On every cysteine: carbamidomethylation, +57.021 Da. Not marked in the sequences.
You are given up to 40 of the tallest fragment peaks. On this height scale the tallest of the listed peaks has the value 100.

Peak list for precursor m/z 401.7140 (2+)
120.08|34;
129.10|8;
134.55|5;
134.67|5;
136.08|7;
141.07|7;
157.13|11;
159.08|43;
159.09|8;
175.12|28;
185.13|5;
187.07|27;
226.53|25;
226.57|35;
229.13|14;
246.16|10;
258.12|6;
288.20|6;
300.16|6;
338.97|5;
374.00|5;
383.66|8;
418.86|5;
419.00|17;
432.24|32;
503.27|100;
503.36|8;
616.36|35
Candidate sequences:
  DAIAWAR (confident, 98%)
Modifications: none | Cleavages seen: 5 of 6 | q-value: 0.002 | From protein: Uncharacterized protein (FOMPIDRAFT_1022658, S8ECR4) | Location: 136-142 | Precursor neutral mass: 801.413 Da | Residues whose order the peaks leave open: D1-A2
Ion assignments: 157.13 AI-CO internal | 159.08 a2+ | 159.09 immonium W | 175.12 y1+ | 185.13 AI internal | 187.07 b2+ | 229.13 y2-NH3+ | 246.16 y2+ | 258.12 AW internal | 300.16 b3+ | 432.24 y3+ | 503.27 y4+ | 616.36 y5+

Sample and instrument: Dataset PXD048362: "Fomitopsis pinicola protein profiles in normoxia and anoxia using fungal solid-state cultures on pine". Material from Fomitopsis pinicola was analysed. The enzyme used for digestion was trypsin. Analysis was carried out on Orbitrap Exploris 480.